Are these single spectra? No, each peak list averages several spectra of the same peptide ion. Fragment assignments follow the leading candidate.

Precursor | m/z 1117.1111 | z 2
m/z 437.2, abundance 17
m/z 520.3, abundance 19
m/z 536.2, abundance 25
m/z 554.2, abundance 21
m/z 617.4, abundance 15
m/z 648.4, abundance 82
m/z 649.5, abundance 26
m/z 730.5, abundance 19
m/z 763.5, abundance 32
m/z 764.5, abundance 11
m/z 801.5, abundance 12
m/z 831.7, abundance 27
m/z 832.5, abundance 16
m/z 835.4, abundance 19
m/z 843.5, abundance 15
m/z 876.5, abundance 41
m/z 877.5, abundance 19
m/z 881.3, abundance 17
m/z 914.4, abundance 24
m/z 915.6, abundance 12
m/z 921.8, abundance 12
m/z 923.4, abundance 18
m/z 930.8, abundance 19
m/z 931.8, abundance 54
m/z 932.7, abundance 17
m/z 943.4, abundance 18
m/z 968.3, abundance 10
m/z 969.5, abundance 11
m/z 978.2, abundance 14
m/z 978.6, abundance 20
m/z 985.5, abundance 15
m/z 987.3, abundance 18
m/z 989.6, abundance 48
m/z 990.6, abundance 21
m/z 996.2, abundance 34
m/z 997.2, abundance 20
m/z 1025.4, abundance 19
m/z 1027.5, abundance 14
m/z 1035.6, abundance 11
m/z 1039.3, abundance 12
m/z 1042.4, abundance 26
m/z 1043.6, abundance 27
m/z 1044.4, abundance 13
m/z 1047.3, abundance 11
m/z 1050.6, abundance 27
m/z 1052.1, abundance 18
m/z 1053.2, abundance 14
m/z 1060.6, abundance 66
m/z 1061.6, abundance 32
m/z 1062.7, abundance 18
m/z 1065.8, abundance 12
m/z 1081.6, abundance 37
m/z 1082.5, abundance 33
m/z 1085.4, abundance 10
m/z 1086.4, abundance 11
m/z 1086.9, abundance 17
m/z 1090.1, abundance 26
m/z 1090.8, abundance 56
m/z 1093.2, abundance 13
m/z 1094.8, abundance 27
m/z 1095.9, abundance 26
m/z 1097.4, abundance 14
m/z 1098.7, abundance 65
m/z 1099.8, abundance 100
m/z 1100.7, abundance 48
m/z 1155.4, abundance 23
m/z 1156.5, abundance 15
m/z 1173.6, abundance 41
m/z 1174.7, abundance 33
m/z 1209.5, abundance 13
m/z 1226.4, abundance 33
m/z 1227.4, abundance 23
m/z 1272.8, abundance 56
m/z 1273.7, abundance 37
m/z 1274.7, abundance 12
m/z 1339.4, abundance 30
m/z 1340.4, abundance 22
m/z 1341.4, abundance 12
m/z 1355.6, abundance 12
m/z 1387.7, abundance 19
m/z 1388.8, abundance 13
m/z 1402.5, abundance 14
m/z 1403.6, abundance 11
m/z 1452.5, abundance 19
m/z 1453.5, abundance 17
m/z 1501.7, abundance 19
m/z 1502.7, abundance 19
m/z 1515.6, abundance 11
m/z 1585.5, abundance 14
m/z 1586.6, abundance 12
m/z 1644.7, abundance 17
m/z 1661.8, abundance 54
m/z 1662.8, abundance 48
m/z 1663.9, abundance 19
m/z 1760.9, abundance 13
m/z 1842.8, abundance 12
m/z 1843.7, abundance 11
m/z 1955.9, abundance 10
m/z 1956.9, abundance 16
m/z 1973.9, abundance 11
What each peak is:
520.3: y4+
554.2: b5-H2O+
648.4: y5+
649.5: y5+ iso1
763.5: y6+
764.5: y6+ iso1
831.7: y14++
876.5: y7+
877.5: y7+ iso1
931.8: y16++
943.4: b8-H2O+
989.6: y8+
990.6: y8+ iso1
996.2: y17++
1042.4: b9-H2O+
1060.6: y9+
1061.6: y9+ iso1
1155.4: b10-H2O+
1173.6: y10+ or b10+
1272.8: y11+
1273.7: y11+ iso1
1387.7: y12+
1388.8: y12+ iso1
1501.7: y13+
1502.7: y13+ iso1
1661.8: y14+
1662.8: y14+ iso1
1760.9: y15+
1842.8: b16-H2O+
1843.7: b16-H2O+ iso1
1955.9: b17-H2O+
1956.9: b17-NH3+
1973.9: b17+
Putative peptide: ELETVC[+57.0215]NDVLALLDKFLIK, probability 0.99
Modified residues: carbamidomethylation on C6 | Formula: C101H169N23O31S | Intensity explained: 41% | Taxon: Rattus norvegicus | Order not fixed by the main ion series: E1-L2, V9-L10, F16-L17, I18-K19

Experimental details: The specimen is from Rattus norvegicus. Fragmentation was carried out by CID. The fragment scans are low resolution (about ±0.5 m/z).